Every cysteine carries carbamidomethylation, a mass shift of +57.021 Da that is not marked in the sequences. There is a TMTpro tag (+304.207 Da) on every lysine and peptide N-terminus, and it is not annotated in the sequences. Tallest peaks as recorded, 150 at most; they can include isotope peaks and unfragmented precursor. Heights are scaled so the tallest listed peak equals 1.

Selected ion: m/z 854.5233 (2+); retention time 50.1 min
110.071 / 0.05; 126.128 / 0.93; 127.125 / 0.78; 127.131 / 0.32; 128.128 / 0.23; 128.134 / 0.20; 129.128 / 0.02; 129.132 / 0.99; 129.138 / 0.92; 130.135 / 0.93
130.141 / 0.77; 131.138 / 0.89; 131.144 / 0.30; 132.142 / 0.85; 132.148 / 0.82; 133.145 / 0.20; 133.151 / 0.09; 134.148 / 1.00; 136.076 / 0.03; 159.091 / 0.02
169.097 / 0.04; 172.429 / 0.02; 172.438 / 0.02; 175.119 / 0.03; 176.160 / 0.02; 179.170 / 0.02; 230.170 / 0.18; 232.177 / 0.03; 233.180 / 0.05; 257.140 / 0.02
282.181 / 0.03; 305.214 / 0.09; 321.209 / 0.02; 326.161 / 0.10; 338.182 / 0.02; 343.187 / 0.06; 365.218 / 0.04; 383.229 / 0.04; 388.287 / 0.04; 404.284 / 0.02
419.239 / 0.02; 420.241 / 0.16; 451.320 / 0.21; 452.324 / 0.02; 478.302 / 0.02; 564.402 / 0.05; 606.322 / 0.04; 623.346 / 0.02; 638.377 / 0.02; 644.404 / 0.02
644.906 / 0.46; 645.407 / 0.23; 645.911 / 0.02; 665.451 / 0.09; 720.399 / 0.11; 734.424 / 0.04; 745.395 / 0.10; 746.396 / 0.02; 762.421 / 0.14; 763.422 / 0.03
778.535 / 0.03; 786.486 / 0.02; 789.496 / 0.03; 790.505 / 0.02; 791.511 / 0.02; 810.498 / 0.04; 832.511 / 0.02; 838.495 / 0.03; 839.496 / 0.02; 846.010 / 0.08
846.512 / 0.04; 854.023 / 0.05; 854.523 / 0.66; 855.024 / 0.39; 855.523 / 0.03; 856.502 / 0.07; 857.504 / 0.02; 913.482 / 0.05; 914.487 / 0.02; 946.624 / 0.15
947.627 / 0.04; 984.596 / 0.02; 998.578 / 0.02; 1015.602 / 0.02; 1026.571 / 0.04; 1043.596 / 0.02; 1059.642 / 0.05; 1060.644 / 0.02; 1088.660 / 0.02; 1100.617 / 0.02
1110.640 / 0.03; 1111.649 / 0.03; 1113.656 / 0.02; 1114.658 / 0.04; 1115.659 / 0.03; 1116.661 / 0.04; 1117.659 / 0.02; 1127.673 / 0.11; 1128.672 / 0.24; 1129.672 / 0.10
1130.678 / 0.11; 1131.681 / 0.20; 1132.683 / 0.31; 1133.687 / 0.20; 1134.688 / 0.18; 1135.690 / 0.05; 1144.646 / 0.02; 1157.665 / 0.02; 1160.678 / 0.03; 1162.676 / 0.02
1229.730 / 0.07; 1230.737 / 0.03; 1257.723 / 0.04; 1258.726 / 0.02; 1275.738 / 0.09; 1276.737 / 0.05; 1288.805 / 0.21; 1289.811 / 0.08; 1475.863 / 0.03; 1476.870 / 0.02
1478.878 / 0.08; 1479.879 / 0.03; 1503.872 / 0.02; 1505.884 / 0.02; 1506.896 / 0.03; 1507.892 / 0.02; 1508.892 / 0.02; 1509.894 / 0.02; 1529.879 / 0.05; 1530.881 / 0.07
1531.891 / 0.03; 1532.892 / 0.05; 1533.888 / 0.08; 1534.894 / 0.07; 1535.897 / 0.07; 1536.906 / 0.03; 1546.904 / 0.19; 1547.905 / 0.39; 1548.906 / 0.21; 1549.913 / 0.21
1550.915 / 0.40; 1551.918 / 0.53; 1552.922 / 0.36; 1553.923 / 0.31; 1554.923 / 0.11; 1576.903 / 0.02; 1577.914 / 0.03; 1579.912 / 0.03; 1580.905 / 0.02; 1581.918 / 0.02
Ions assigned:
- 451.320: y1 +K
- 564.402: y2 +I
- 665.451: y3 +T
- 778.535: y4 +I
- 946.624: y6 +PA
- 1288.805: y8 +WR
- 644.906: y8²⁺
- 420.241: b1 +D
- 606.322: b2 +W
- 762.421: b3 +R
- 1043.596: b6 +PAI
- 1144.646: b7 +T
- 1257.723: b8 +I
- 745.395: b3-NH3
- 913.482: b5-NH3
- 1026.571: b6-NH3
- 734.424: a3
- 1015.602: a6
- 1229.730: a8
- 846.010: p-NH3²⁺
- 854.523: p²⁺
- 282.181: int(PAI)
- 383.229: int(PAIT)
- 159.091: W immonium
- 305.214: intact tag
- 126.128: reporter ion
- 127.125: reporter ion
- 127.131: reporter ion
- 128.128: reporter ion
- 128.134: reporter ion
- 129.128: reporter ion
- 129.132: reporter ion
- 129.138: reporter ion
- 130.135: reporter ion
- 130.141: reporter ion
- 131.138: reporter ion
- 131.144: reporter ion
- 132.142: reporter ion
- 132.148: reporter ion
- 133.145: reporter ion
- 133.151: reporter ion
- 134.148: reporter ion
- 452.324: y1 13C
- 645.407: y8²⁺ 13C
- 645.911: y8²⁺ 13C2
- 746.396: b3-NH3 13C
- 763.422: b3 13C
- 846.512: p-NH3²⁺ 13C
- 855.024: p²⁺ 13C
- 855.523: p²⁺ 13C2
- 914.487: b5-NH3 13C
- 947.627: y6 13C
- 1230.737: a8 13C
- 1258.726: b8 13C
- 1289.811: y8 13C
Peptide: DWRPAITIK
Reliability: secure, 99%
Chemical formula: C67[13C]14H132N16[15N]4O19; Precursor mass error: -0.5 ppm; Share of listed intensity explained: 67%; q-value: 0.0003; Source protein: SUMO-conjugating enzyme UBC9 (UBE2I, P63279)

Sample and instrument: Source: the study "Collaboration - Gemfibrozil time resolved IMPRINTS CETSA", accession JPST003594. The biological material was derived from Homo sapiens. Conditions of this sample: strain: PC3; fraction: 18. Digestion was done with trypsin. Instrument: Q Exactive (fragmentation by HCD).